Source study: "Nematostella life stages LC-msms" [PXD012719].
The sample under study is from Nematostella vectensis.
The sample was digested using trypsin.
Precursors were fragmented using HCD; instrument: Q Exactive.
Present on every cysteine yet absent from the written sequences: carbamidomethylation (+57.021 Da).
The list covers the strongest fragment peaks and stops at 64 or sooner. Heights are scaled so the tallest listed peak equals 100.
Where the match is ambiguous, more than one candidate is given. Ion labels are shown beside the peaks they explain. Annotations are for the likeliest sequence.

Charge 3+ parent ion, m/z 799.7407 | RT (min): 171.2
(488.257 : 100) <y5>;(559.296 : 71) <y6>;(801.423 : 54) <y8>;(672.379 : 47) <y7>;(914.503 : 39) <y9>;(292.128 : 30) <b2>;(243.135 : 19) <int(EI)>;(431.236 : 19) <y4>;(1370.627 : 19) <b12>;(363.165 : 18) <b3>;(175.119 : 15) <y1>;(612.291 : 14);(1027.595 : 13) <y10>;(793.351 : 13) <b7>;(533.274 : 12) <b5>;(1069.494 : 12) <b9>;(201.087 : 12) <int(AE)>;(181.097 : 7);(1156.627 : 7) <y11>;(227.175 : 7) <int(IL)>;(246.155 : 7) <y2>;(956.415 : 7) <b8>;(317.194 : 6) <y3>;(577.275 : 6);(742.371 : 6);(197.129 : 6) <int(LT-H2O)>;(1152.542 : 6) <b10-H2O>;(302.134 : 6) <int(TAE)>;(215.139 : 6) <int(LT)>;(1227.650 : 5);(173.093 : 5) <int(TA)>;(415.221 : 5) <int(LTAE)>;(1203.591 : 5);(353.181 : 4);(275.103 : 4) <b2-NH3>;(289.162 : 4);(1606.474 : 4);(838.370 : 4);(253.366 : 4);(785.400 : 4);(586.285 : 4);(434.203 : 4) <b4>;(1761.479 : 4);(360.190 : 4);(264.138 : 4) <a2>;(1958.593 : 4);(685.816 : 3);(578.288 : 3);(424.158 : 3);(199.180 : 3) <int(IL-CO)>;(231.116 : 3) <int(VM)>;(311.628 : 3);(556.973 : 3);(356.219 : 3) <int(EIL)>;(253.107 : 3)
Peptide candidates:
1) YQAAVMEYLTAEILELAGNAAR	0.99
Chemical formula: C106H169N27O34S | Calculated mass: 2396.2046 Da | Backbone bonds with an ion: 18 of 21 | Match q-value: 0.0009 | Protein: Macro domain-containing protein (NEMVEDRAFT_v1g201589, A7RST0) | Peptide ends: one end was not made by the enzyme | Order taken from the database: Y1-Q2, M6-E7, T10-A11